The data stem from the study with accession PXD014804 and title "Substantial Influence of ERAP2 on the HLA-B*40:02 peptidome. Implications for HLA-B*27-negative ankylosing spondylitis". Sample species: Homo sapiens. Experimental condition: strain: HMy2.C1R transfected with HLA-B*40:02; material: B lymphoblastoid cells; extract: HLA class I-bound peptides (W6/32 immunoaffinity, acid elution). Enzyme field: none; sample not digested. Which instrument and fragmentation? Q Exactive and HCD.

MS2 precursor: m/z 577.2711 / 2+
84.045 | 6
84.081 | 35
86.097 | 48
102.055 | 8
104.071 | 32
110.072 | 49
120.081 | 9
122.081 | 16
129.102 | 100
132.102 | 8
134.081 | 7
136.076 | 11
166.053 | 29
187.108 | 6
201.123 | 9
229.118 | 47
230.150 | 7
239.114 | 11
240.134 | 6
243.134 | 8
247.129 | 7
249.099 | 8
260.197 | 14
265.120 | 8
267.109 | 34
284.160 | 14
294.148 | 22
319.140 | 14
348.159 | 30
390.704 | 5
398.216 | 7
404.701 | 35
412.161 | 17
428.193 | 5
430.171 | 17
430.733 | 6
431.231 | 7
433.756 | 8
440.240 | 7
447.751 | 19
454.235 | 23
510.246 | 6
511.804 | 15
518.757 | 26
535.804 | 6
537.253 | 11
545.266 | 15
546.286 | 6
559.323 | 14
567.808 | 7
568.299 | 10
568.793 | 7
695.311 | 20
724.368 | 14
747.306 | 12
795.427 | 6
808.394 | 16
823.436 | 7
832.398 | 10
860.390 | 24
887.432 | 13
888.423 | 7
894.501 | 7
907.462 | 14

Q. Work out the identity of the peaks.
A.
84.05 imm(E-H2O)
84.08 imm(K-NH3)
86.10 imm(L/I)
102.06 imm(E)
110.07 imm(H)
136.08 imm(Y)
166.05 y1
230.15 y2-CH4SO
239.11 a2
249.10 b2-H2O
267.11 b2
294.15 y2
412.16 b3-H2O
430.17 b3
431.23 int. PYGI
559.32 int. PYGIK
724.37 y6
747.31 b6
823.44 y7-CH4SO
832.40 a7
860.39 b7
887.43 y7

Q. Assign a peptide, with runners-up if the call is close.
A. {"HEYPYGIKM[+15.9949]": "99%"}

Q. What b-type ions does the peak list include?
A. b2, b3, b6 and b7.

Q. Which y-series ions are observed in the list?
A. y1, y2, y6 and y7.

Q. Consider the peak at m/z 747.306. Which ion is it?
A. The ion b6 accounts for m/z 747.306: the first 6 residues (HEYPYG), charge 1+.